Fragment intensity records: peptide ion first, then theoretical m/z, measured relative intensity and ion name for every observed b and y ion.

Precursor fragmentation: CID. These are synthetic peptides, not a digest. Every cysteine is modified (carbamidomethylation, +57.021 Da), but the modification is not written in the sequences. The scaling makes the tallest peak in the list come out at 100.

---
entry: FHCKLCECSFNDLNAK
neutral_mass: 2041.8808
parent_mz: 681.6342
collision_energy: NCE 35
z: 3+
Mz: [285.13,332.19,423.69,445.28,488.21,534.74,560.30,568.23,573.26,611.74,674.35,735.82,742.30,799.87,821.42,846.37,856.35,879.88,908.45,913.38,948.89,975.42,1068.48,1197.52]
intensity: [18.0,2.0,2.0,14.0,4.0,5.0,3.0,6.0,1.0,5.0,9.0,1.0,3.0,25.0,10.0,2.0,4.0,100.0,13.0,5.0,6.0,2.0,6.0,2.0]
assignment: ["b2","y3","b6²⁺","y4","b7²⁺","y9²⁺","y5","b8²⁺","b4","b9²⁺","y6","y12²⁺","b11²⁺","y13²⁺","y7","b6","b13²⁺","y14²⁺","y8","b14²⁺","b15²⁺","b7","y9","y10"]

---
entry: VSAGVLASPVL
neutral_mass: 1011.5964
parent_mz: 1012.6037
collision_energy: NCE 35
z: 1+
Mz: [315.17,328.22,414.23,415.26,486.29,527.32,598.36,599.38,685.39,698.44,755.47,782.44,826.50,881.51,913.54]
intensity: [4.7,7.8,1.6,12.5,4.7,18.8,37.5,21.9,59.4,6.2,14.1,29.7,17.2,100.0,7.8]
assignment: ["b4","y3","b5","y4","y5","b6","b7","y6","b8","y7","y8","b9","y9","b10","y10"]

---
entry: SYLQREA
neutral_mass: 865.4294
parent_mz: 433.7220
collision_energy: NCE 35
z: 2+
Mz: [219.10,251.10,252.13,308.67,324.68,364.19,375.20,389.20,390.21,492.25,503.26,616.34,648.35,777.39,779.40]
intensity: [8.0,44.0,6.0,8.0,10.0,17.0,46.0,100.0,50.0,6.0,56.0,97.0,10.0,18.0,1.0]
assignment: ["y2","b2","y4²⁺","y5²⁺","b5²⁺","b3","y3","b6²⁺","y6²⁺","b4","y4","y5","b5","b6","y6"]

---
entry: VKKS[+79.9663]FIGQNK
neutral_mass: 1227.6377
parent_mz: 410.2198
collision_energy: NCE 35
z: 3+
Mz: [228.17,261.16,280.16,353.70,356.27,389.21,392.21,420.72,446.24,484.75,501.24,541.77,559.32,565.29]
intensity: [3.7,7.4,7.4,7.4,7.4,22.2,66.7,3.7,100.0,14.8,29.6,7.4,14.8,18.5]
assignment: ["b2","y2","y5²⁺","y6²⁺","b3","y3","b6²⁺","b7²⁺","y4","b8²⁺","y8²⁺","b9²⁺","y5","y9²⁺"]

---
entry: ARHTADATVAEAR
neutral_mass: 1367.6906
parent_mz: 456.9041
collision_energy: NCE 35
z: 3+
Mz: [175.12,223.62,228.15,233.63,246.16,269.15,273.16,323.68,326.66,359.20,362.18,365.20,375.20,412.70,416.71,446.24,462.24,466.25,497.76,502.75,537.29,545.30,562.28,571.28,597.80,646.35,652.32,717.39,723.35,824.40,832.42]
intensity: [4.0,1.0,2.0,6.0,20.0,10.0,8.0,5.0,31.0,2.0,35.0,4.0,20.0,63.0,2.0,100.0,5.0,2.0,23.0,1.0,5.0,43.0,13.0,6.0,4.0,16.0,6.0,6.0,10.0,7.0,8.0]
assignment: ["y1","y4²⁺","b2","b4²⁺","y2","b5²⁺","y5²⁺","y6²⁺","b6²⁺","y7²⁺","b7²⁺","b3","y3","b8²⁺","y8²⁺","y4","b9²⁺","b4","b10²⁺","y10²⁺","b5","y5","b11²⁺","y11²⁺","b12²⁺","y6","b6","y7","b7","b8","y8"]